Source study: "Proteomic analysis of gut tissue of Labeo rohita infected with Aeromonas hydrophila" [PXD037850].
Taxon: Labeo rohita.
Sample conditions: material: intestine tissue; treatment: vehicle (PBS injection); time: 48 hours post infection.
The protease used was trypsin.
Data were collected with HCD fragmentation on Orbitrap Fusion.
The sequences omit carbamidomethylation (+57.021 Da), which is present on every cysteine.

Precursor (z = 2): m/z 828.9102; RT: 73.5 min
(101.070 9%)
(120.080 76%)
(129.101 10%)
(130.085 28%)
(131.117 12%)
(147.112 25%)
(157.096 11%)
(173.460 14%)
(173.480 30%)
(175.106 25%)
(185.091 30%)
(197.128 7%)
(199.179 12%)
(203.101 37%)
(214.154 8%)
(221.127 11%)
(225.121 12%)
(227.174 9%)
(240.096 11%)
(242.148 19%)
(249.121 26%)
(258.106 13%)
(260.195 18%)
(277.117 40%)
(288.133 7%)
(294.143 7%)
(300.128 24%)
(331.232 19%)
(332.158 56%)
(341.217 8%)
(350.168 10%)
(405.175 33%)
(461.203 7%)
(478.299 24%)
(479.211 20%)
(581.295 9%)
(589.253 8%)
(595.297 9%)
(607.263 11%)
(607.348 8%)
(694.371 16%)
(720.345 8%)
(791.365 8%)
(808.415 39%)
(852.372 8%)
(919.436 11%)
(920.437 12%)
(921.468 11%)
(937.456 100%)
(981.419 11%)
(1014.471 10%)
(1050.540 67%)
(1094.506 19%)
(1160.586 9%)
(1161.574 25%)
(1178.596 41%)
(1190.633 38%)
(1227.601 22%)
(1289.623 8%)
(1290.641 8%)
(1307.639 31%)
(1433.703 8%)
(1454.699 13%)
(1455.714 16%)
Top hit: TTFEQIENSEFAIK
Confidence in the match: 99%
Mods: none
Elemental formula: C74H113N17O26
Matched intensity: 75%
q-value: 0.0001
Assigned peaks:
imm Q	101.070
imm F	120.080
y1-18	129.101
y1-17	130.085
y1	147.112
a2	175.106
b2-18	185.091
b2	203.101
QI-28 internal	214.154
TF-28 internal	221.127
EQ-18 internal	240.096
QI internal	242.148
TF internal	249.121
EQ internal	258.106
y2	260.195
FE internal	277.117
y3	331.232
b3-18	332.158
b3	350.168
FEQ internal	405.175
b4-18	461.203
y4	478.299
b4	479.211
y10-17^2+	581.295
b5-18	589.253
b5	607.263
y6	694.371
b6	720.345
y7	808.415
y8-17	920.437
y8	937.456
y9	1050.540
y10-18	1160.586
y10-17	1161.574
y10	1178.596
y11-18	1289.623
y11	1307.639
y12	1454.699
y12 iso1	1455.714